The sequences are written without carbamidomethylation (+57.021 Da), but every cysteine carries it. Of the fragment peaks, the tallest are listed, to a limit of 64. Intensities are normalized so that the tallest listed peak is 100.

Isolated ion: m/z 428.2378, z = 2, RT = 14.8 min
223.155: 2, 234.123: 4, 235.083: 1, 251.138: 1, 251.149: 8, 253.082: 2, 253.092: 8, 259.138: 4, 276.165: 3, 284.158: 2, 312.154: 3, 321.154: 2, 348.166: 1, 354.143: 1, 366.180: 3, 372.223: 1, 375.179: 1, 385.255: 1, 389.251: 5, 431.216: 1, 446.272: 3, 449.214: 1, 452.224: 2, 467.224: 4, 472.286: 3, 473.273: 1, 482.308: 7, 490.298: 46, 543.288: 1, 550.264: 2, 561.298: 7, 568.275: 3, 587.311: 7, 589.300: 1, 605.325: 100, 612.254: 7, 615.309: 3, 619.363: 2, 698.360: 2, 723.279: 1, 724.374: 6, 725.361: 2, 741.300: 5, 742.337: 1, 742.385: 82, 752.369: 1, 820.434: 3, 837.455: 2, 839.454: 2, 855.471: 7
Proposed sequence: IHDTLTR
Estimated confidence: 99%
Theoretical neutral mass: 854.4610 Da
Share of listed intensity explained: 80%
Cleavages seen: 5 of 6
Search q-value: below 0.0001
Taxon: Caulobacter vibrioides
Matched peaks: {"y2": 276.165, "y3": 389.251, "y4": 490.298, "y5": 605.325, "y6": 742.385, "b2": 251.149, "b3": 366.180, "b4": 467.224, "y2-NH3": 259.138, "y3-NH3": 372.223, "y4-H2O": 472.286, "y4-NH3": 473.273, "y5-H2O": 587.311, "y6-H2O": 724.374, "y6-NH3": 725.361, "b3-H2O": 348.166, "b4-H2O": 449.214, "a2": 223.155, "prec": 855.471, "internal HD": 253.092, "internal HDT": 354.143, "internal DTLT": 431.216}

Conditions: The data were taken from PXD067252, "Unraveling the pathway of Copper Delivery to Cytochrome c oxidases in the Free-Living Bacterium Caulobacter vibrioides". Sample origin: Caulobacter vibrioides NA1000. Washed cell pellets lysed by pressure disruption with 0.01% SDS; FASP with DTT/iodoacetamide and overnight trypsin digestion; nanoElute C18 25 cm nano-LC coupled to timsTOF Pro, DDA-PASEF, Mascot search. The sample: strain: NA1000; material: whole cells. The sample was digested using trypsin. The mass spectrometer used for acquisition was timsTOF Pro.